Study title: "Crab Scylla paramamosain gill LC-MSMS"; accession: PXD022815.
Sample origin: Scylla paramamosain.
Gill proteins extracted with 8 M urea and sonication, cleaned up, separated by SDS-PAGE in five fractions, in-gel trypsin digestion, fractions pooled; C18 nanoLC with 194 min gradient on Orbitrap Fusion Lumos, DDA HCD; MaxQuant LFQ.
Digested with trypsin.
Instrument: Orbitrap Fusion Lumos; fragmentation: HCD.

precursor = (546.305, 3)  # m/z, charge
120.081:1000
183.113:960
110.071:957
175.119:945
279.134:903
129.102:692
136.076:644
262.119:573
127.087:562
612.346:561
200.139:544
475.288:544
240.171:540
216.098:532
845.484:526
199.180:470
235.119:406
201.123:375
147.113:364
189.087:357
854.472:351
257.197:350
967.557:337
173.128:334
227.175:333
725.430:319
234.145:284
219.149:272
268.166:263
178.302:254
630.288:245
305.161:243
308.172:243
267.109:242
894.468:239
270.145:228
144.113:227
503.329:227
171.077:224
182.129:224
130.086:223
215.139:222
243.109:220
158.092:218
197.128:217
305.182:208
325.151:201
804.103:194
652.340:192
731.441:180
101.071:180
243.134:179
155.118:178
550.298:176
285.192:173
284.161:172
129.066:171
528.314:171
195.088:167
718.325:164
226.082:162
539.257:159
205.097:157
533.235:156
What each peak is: [(101.071, "a1"), (110.071, "immonium H"), (129.102, "y1-H2O"), (130.086, "y1-NH3"), (147.113, "y1"), (200.139, "a2"), (201.123, "y4-NH3(2+)"), (234.145, "y2"), (305.182, "y3"), (308.172, "internal LHG"), (325.151, "b3-NH3"), (475.288, "y5"), (539.257, "b5-H2O"), (612.346, "y6"), (652.340, "b6-H2O"), (725.430, "y7"), (854.472, "y8"), (894.468, "b8-H2O"), (967.557, "y9")]
Candidate peptides:
#1 QVNQSLLELHGIASK: very high, 98%
Modified residues: none
Chemical formula: C71H121N21O23
Theoretical neutral mass: 1635.8944 Da